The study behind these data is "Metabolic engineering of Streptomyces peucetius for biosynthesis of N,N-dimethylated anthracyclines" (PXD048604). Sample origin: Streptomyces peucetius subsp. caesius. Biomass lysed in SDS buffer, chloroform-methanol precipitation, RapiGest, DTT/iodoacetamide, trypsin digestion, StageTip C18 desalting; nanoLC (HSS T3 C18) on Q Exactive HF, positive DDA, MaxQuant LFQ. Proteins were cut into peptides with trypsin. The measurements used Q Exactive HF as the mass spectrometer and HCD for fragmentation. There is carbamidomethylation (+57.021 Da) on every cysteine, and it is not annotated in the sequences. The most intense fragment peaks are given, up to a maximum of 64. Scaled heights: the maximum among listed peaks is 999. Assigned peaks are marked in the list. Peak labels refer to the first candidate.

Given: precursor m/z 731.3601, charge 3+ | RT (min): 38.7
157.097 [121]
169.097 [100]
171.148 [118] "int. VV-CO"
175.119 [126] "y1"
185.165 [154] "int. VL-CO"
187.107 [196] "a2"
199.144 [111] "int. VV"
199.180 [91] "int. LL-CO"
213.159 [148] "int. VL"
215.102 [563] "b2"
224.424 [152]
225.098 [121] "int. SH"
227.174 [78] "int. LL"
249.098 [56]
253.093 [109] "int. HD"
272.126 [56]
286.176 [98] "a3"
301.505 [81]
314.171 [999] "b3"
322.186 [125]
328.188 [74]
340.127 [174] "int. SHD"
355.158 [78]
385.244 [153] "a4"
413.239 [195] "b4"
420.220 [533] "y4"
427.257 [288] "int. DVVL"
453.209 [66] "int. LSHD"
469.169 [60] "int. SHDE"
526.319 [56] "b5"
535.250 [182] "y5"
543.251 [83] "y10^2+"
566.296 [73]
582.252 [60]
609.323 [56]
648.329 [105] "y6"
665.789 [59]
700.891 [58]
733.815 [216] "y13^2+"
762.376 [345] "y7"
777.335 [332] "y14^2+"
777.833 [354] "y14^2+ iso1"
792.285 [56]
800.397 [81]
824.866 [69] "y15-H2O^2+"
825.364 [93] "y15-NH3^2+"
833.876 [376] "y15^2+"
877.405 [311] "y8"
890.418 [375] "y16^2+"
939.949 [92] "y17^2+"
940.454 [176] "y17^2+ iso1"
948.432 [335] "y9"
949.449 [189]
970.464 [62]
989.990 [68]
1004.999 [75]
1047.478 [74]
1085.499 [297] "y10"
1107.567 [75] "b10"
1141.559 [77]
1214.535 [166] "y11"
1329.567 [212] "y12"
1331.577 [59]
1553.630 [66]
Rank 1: VDVVLLSHDEHADNLDTSGR
Estimated probability: 99%
Modified residues: none | Chemical formula: C91H146N28O35 | Calculated monoisotopic mass: 2191.0505 Da | Intensity explained: 82% | Backbone bonds with an ion: 16 of 19 | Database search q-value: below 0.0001 | Residues the ladder does not order: V1-D2, T17-G19